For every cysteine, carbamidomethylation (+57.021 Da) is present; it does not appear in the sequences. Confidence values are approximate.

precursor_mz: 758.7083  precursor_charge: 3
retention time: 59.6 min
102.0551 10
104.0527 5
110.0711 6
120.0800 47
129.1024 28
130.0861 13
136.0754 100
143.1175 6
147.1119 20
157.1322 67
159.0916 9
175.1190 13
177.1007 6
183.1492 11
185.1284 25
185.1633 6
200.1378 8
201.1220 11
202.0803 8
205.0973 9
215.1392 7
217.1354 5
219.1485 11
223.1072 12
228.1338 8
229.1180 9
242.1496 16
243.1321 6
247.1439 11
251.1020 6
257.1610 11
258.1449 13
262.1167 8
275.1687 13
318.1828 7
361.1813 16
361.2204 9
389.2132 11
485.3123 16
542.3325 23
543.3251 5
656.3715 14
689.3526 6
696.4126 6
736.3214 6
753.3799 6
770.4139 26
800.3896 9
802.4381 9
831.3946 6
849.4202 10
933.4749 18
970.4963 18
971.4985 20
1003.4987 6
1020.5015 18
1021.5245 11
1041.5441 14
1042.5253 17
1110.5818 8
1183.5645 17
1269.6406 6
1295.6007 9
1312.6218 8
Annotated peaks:
102.0551 → Imm-E
104.0527 → Imm-M
120.0800 → Imm-F
129.1024 → y1-H2O
130.0861 → y1-NH3
136.0754 → Imm-Y
147.1119 → y1
157.1322 → a2
177.1007 → int. GF-CO
185.1284 → b2
201.1220 → int. ID-CO
205.0973 → int. GF
215.1392 → int. IE-CO
223.1072 → int. YS-CO
229.1180 → int. ID
242.1496 → b3
243.1321 → int. IE
251.1020 → int. YS
257.1610 → y2-H2O
258.1449 → y2-NH3
275.1687 → y2
318.1828 → int. IGF
361.2204 → a4
389.2132 → b4
485.3123 → y4
542.3325 → y5
656.3715 → y6
753.3799 → y7-NH3
770.4139 → y7
831.3946 → b8-H2O
849.4202 → b8
933.4749 → y8
1003.4987 → y9-NH3
1020.5015 → y9
1183.5645 → y10
1295.6007 → y11-NH3
1312.6218 → y11
Sequences that fit:
* AIGFIDTMIEYSYNNGPIQK (99%)
Modified residues: none | Formula: C103H156N24O32S | Calculated mass: 2273.1038 Da | Mass error: -0.3 ppm | Explained intensity: 71%

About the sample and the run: The origin of the sample is Arabidopsis thaliana. Sample details: strain: Col-0; material: seedling nuclei; time: 15-day-old seedlings; medium: MS medium with 1% sucrose; extract: nuclear protein extract. Digestion: trypsin. The data come from Q Exactive Plus.